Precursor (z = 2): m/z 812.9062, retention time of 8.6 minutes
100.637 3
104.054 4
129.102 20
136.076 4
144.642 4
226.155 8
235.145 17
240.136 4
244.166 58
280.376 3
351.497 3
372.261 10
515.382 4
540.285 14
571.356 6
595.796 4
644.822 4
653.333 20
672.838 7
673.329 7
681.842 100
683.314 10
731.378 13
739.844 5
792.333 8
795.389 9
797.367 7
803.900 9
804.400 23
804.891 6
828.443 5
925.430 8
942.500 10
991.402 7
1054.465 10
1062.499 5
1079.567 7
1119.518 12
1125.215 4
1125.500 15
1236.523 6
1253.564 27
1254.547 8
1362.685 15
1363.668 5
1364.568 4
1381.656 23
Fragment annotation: 129.10 (y1-H2O) | 136.08 (immonium Y) | 226.16 (y2-H2O) | 235.15 (a2) | 244.17 (y2) | 372.26 (y3) | 540.29 (y9++) | 571.36 (y5) | 595.80 (y10-H2O++) | 644.82 (y11-NH3++) | 653.33 (y11++) | 672.84 (y12-H2O++) | 673.33 (y12-NH3++) | 681.84 (y12++) | 683.31 (b6) | 731.38 (y13++) | 739.84 (b13++) | 797.37 (b7) | 803.90 (precursor-H2O++) | 804.40 (precursor-NH3++) | 828.44 (y7) | 925.43 (b8) | 942.50 (y8) | 1054.47 (b9) | 1079.57 (y9) | 1125.50 (b10) | 1236.52 (b11-NH3) | 1253.56 (b11) | 1362.69 (y12) | 1381.66 (b12)
ID: YVGPEHNQEAQKPK
Est. probability: 99%
Modified residues: none | Molecular formula: C71H109N21O23 | Monoisotopic mass: 1623.8005 Da | Error: -1.6 ppm | Explained intensity: 83% | Bond coverage: 12 of 13 | Protein: Large ribosomal subunit protein uL13 (rplM, F0RC30) | Residues: 130-143 | Cleavage: one end was not made by the enzyme | Residues whose order the peaks leave open: P4-E5

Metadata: Organisms in this study: Cellulophaga lytica and Pseudosulfitobacter pseudonitzschiae. Conditions of this sample: material: cells from agar colonies; medium: RMAR agar (1.2% agar). Enzymatic digestion was performed using trypsin. These are HCD spectra acquired on Orbitrap Exploris 480.